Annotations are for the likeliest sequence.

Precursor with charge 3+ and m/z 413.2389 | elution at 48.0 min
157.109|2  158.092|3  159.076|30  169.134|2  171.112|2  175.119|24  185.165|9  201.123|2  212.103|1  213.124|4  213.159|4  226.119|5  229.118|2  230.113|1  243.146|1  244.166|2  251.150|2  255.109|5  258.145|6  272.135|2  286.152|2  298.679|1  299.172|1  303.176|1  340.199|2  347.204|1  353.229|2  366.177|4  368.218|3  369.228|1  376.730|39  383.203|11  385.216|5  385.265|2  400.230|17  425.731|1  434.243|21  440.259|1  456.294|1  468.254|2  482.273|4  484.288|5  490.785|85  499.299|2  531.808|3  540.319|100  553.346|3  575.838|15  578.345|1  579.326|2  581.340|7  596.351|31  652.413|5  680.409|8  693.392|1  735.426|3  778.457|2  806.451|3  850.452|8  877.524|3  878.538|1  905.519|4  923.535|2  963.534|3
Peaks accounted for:
m/z 175.12: y1+ +R
m/z 303.18: y2+ +Q
m/z 400.23: y3+ +P
m/z 499.30: y4+ +V
m/z 596.35: y5+ +P
m/z 298.68: y5++
m/z 376.73: y6++ +R
m/z 434.24: y7++ +D
m/z 490.79: y8++ +L
m/z 540.32: y9++ +V
m/z 575.84: y10++ +A
m/z 159.08: b2+ +SA
m/z 258.15: b3+ +V
m/z 157.11: y1-H2O+
m/z 158.09: y1-NH3+
m/z 286.15: y2-NH3+
m/z 383.20: y3-NH3+
m/z 482.27: y4-NH3+
m/z 579.33: y5-NH3+
m/z 735.43: y6-NH3+
m/z 368.22: y6-NH3++
m/z 850.45: y7-NH3+
m/z 425.73: y7-NH3++
m/z 963.53: y8-NH3+
m/z 531.81: y9-NH3++
m/z 171.11: internal AV
m/z 185.17: internal VL-CO
m/z 201.12: internal LD-CO
m/z 213.16: internal VL
m/z 226.12: internal PQ
m/z 229.12: internal LD
m/z 272.14: internal DR
m/z 353.23: internal RPV
m/z 468.25: internal DRPV
m/z 484.29: internal VLDR
Proposed peptide: SAVLDRPVPQR
Estimated confidence: 0.99
Runners-up: none
Chemical formula: C53H92N18O16
Monoisotopic mass: 1236.6939 Da
Precursor mass error: +0.8 ppm
Intensity explained: 85%
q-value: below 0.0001
From protein: Metal-dependent carboxypeptidase (SPO2053, Q5LRS2)
Protein positions: 179-189
Residues the ladder does not order: none

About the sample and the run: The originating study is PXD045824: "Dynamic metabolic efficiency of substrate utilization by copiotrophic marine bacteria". The study's record names Alteromonas macleodii and Ruegeria pomeroyi DSS-3. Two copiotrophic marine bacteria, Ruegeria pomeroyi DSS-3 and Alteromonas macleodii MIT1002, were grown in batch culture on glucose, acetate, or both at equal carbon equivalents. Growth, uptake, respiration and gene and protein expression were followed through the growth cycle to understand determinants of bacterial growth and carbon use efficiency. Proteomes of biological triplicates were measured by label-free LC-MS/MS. The sample: strain: DSS-3; material: cells; medium: acetate. Digestion enzyme: trypsin. Mass spectrometer used: Orbitrap Fusion.